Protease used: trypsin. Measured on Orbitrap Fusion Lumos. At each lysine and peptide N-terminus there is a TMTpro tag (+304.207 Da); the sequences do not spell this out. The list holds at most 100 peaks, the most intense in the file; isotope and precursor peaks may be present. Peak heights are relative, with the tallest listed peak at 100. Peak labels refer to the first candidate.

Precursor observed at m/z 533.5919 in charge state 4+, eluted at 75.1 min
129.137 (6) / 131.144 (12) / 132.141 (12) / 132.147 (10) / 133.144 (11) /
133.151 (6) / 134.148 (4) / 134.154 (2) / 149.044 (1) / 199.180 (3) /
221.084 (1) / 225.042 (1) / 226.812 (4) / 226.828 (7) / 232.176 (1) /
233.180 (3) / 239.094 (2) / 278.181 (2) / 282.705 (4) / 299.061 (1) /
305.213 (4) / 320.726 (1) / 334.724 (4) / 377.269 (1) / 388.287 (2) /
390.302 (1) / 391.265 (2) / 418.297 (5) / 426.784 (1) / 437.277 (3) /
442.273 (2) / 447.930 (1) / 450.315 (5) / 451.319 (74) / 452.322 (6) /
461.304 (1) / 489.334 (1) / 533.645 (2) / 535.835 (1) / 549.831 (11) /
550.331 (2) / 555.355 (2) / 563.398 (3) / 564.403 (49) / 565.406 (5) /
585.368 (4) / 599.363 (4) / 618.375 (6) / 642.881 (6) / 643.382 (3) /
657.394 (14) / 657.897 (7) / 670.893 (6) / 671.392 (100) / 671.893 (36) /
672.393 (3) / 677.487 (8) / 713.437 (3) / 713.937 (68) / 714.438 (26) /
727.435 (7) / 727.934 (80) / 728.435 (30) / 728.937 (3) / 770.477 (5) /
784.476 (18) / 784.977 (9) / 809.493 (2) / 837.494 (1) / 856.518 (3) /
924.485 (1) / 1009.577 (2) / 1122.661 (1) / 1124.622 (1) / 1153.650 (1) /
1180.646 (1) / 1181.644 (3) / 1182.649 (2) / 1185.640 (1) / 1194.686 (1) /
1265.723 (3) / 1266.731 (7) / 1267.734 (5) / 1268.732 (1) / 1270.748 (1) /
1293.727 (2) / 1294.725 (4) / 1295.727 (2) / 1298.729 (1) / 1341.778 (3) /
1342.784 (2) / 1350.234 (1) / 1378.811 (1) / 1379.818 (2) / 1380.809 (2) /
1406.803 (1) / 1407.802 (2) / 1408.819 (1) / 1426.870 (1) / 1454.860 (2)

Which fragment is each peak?
reporter ion = 129.137, reporter ion = 131.144, reporter ion = 132.141, reporter ion = 132.147, reporter ion = 133.144, reporter ion = 133.151, reporter ion = 134.148, reporter ion = 134.154, y2 2+ = 282.705, intact tag = 305.213, a1 = 390.302, b1 = 418.297, b5 2+ = 437.277, y1 = 451.319, y1 isotope = 452.322, b2 = 489.334, b7 2+ = 549.831, b7 2+ isotope = 550.331, y2 = 564.403, y2 isotope = 565.406, b8 2+ = 599.363, b3 = 618.375, b9 2+ = 642.881, b9 2+ isotope = 643.382, b10 2+ = 671.392, b10 2+ isotope = 671.893, b10 2+ 2nd isotope = 672.393, y3 = 677.487, b11 2+ = 727.934, b11 2+ isotope = 728.435, b11 2+ 2nd isotope = 728.937, b12 2+ = 784.476, b12 2+ isotope = 784.977, b5-NH3 = 856.518, b10 = 1341.778, b10 isotope = 1342.784, a11 = 1426.870, b11 = 1454.860

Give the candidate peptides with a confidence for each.
IAEVRPQVSGIILK - high

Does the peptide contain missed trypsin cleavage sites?
No site was missed.

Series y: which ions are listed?
y1, y2 and y3.